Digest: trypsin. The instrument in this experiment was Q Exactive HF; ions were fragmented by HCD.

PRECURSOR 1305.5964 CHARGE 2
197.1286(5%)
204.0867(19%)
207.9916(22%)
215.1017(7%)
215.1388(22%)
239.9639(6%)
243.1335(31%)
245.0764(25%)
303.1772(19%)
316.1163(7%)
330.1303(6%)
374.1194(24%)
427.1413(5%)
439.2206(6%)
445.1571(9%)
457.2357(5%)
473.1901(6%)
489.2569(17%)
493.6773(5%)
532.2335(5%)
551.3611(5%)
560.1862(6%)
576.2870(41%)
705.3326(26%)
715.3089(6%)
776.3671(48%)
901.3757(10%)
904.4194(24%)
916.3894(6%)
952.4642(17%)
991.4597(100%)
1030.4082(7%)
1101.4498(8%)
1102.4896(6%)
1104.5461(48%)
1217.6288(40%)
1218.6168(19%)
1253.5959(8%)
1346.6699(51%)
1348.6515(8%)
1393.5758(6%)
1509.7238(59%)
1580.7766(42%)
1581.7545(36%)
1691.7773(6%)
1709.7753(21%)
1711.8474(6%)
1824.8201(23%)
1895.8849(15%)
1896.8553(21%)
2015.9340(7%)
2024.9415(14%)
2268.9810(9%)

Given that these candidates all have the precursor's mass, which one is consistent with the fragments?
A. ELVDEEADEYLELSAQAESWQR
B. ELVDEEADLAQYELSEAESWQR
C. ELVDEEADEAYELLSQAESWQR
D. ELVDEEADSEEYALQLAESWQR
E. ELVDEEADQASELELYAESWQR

Answer: C
Matched b and y ions per candidate: 16 for A, 13 for B, 23 for C, 13 for D and 14 for E.

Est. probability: 99%
Fragment assignments: 303.18 (y2 +QR); 489.26 (y3 +W); 576.29 (y4 +S); 705.33 (y5 +E); 776.37 (y6 +A); 904.42 (y7 +Q); 991.46 (y8 +S); 1104.55 (y9 +L); 1217.63 (y10 +L); 1346.67 (y11 +E); 1509.72 (y12 +Y); 1580.78 (y13 +A); 1824.82 (y15 +DE); 1895.88 (y16 +A); 2024.94 (y17 +E); 2268.98 (y19 +DE); 243.13 (b2 +EL); 457.24 (b4 +VD); 715.31 (b6 +EE); 901.38 (b8 +AD); 1030.41 (b9 +E); 1101.45 (b10 +A); 1393.58 (b12 +YE); 1691.78 (y14-H2O); 439.22 (b4-H2O); 215.14 (a2); 215.10 (int VD); 245.08 (int DE); 316.12 (int EAD); 330.13 (int EEA); 374.12 (int DEE); 445.16 (int DEEA); 473.19 (int VDEE)